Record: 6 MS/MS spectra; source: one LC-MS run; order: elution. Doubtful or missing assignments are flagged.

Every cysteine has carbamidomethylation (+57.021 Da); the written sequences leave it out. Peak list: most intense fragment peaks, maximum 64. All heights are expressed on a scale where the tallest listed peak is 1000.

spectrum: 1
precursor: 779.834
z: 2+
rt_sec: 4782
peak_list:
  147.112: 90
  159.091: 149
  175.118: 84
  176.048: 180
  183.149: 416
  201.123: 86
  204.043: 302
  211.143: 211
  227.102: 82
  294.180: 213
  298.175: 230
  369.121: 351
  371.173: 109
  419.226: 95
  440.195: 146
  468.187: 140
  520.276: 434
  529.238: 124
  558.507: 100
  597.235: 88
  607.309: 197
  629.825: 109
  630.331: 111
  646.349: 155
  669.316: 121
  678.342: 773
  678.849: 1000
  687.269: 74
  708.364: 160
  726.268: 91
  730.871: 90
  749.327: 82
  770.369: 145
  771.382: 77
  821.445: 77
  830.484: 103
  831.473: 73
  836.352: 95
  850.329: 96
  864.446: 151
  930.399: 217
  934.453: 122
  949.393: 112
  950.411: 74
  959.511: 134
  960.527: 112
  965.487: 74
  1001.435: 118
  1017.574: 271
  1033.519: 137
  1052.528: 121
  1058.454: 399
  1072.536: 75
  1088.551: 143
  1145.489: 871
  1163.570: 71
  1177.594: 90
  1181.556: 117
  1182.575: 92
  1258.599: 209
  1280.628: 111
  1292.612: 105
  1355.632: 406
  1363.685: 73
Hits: {"[+43.0058]-CPLSGACYSPEFK": 0.99}
Assigned peaks: 1145.49 = y10; 520.28 = y4; 1355.63 = y12; 1058.45 = y9; 204.04 = b1; 298.18 = PLS internal; 930.40 = y7; 294.18 = y2; 607.31 = y5; 176.05 = a1; 770.37 = y6; 669.32 = y12-H2O^2; 1001.44 = y8; 147.11 = y1

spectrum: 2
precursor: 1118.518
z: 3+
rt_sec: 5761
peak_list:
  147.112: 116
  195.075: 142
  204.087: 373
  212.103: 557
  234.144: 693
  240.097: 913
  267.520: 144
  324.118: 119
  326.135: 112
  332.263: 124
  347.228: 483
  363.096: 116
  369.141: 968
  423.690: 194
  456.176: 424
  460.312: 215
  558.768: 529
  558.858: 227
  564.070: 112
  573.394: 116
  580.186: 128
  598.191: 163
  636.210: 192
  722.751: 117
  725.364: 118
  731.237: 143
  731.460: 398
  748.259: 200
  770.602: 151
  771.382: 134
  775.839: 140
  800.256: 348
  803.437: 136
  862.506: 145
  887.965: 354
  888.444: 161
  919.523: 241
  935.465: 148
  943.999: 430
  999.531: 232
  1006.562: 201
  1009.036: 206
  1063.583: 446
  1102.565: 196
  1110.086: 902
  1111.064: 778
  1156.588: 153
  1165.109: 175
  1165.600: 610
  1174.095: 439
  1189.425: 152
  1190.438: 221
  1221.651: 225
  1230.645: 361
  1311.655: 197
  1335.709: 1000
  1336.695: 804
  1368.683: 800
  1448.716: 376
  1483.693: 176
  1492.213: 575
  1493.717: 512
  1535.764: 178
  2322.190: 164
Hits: {"[+42.0106]-EAESCDCLQGFQLTHSLGGGTGSGMGTLLLSK": 0.50, "[+42.0106]-EAESCDCLQGFQLTHSLGGGTGSGMGTLLISK": 0.50}
Leucine and isoleucine cannot be told apart here.
Assigned peaks, assuming the first: 1335.71 = y15; 1110.09 = y23^2; 234.14 = y2; 1165.60 = y24-NH3^2; 347.23 = y3; 1063.58 = y11; 1174.10 = y24^2; 944.00 = y20^2; 731.46 = y7; 1230.65 = y25^2; 919.52 = y9; 999.53 = y21-NH3^2; 1221.65 = y13; 460.31 = y4; 1006.56 = y10; 1165.11 = y24-H2O^2; 862.51 = y8; 363.10 = SCD internal; 147.11 = y1; 573.39 = y5

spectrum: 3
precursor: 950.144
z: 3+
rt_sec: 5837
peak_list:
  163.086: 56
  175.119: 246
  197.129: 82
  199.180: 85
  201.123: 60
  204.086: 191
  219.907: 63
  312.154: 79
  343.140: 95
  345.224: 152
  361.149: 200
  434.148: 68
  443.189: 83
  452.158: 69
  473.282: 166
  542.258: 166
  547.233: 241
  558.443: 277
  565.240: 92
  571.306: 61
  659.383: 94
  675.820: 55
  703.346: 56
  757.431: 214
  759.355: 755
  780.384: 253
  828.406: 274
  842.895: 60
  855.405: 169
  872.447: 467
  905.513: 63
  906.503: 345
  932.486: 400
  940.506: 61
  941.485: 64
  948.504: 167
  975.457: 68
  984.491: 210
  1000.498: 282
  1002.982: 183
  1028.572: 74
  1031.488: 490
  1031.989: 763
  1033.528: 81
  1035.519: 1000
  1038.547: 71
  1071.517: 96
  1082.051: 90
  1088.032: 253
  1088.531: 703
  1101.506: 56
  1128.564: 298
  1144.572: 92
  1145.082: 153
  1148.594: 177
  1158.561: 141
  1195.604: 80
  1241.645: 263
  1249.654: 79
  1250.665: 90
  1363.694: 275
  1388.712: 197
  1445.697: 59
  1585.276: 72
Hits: {"VTELQQQ[+0.9840]PLCTSVNTIYDNAVQGLR": 0.50, "VTELQQ[+0.9840]QPLCTSVNTIYDNAVQGLR": 0.45}
The fragments leave the site open.
Assigned peaks, assuming the first: 1035.52 = y9; 872.45 = y8; 1363.69 = y12; 828.41 = b7; 175.12 = y1; 757.43 = y7; 1148.59 = y10; 473.28 = y4; 345.22 = y3; 1250.67 = y11 iso1; 312.15 = b3-H2O; 1249.65 = y11; 1038.55 = b9; 571.31 = b5; 201.12 = b2

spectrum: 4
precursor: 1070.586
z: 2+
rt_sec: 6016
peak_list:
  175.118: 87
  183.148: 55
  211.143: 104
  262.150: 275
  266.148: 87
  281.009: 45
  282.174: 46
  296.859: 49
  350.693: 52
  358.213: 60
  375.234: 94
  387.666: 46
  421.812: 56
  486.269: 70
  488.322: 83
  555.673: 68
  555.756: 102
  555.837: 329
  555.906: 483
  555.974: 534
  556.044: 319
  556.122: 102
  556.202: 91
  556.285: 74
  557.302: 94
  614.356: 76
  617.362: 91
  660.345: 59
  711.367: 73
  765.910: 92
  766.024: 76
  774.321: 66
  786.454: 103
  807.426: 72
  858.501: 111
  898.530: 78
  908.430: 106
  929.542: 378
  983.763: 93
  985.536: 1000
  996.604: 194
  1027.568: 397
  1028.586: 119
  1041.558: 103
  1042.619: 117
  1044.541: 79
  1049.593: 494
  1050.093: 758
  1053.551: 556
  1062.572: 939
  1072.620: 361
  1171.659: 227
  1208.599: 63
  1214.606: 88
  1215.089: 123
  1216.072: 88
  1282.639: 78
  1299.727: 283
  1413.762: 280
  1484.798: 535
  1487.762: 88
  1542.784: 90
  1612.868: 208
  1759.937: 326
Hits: {"[+42.0106]-KPIFQANQELAQLELISR": 0.90}
Assigned peaks: 985.54 = y17^2; 1484.80 = y13; 929.54 = y8; 1759.94 = y15; 1299.73 = y11; 1413.76 = y12; 262.15 = y2; 1171.66 = y10; 1612.87 = y14; 1042.62 = y9; 858.50 = y7; 557.30 = PIFQA internal; 375.23 = y3; 617.36 = y5; 175.12 = y1; 488.32 = y4; 486.27 = PIFQ internal; 358.21 = y3-NH3

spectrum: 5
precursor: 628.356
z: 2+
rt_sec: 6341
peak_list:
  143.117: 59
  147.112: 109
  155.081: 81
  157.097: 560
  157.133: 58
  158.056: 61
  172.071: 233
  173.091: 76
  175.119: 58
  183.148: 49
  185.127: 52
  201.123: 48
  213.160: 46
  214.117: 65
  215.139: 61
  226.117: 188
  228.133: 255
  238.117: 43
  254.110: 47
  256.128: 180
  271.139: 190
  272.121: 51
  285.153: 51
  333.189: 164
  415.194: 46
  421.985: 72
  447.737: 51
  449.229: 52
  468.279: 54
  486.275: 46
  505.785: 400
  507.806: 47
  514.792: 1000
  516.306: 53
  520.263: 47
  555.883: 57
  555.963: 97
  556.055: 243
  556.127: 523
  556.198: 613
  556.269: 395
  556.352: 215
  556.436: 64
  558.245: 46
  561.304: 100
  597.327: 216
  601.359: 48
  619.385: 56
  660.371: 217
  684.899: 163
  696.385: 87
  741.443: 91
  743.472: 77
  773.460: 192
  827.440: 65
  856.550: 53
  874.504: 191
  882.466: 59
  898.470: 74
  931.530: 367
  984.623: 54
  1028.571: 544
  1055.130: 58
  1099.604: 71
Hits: {"[+43.0058]-LAPGTIVEVWK": 0.99}
Assigned peaks: 514.79 = y9^2; 157.10 = b1; 1028.57 = y9; 505.79 = y9-H2O^2; 931.53 = y8; 228.13 = b2; 660.37 = y5; 597.33 = PGTIVE internal; 773.46 = y6; 874.50 = y7; 226.12 = APG internal; 256.13 = PGT internal; 333.19 = y2; 147.11 = y1; 561.30 = y4; 155.08 = PG internal; 1099.60 = y10; 215.14 = TI internal; 468.28 = PGTIV internal; 415.19 = EVW internal; 213.16 = IV internal; 238.12 = PGT-H2O internal

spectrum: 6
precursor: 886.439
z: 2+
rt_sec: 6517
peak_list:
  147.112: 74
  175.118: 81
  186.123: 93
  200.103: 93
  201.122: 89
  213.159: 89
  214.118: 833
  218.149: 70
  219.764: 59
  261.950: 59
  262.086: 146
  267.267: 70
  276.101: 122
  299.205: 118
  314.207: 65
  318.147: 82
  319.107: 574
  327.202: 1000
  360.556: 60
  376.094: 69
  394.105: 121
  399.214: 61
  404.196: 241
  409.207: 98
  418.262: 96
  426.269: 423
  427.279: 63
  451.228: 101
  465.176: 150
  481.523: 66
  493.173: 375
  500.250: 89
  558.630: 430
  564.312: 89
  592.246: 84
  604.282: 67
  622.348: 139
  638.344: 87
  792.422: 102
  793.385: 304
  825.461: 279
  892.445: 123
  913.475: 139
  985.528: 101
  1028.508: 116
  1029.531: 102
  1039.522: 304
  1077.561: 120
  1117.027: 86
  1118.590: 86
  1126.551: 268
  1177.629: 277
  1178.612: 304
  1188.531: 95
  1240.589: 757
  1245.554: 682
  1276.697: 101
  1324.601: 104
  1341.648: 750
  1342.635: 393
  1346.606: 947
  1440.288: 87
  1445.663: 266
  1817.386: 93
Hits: {"[+43.0058]-AVLVTGCDSGFGFSLAK": 0.99}
Assigned peaks: 327.20 = b3; 1346.61 = y13; 214.12 = b2; 1245.55 = y12; 319.11 = TGC internal; 426.27 = b4; 1445.66 = y14; 622.35 = y6; 913.48 = y9; 299.21 = a3; 1028.51 = y10; 418.26 = y4; 1188.53 = y11; 186.12 = a2; 201.12 = y2-NH3; 147.11 = y1; 218.15 = y2; 314.21 = y3-NH3

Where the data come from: Organism(s): Homo sapiens. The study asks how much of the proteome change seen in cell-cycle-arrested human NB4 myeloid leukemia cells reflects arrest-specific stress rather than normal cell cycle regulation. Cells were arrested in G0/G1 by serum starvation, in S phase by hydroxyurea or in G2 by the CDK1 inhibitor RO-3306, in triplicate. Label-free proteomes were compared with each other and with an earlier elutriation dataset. Experimental condition: strain: NB4; material: cells; medium: RPMI-1640; method: label-free nanoLC-MS/MS, Q Exactive, Top10 HCD. Proteolysis was carried out with trypsin. The experiment used HCD for fragmentation.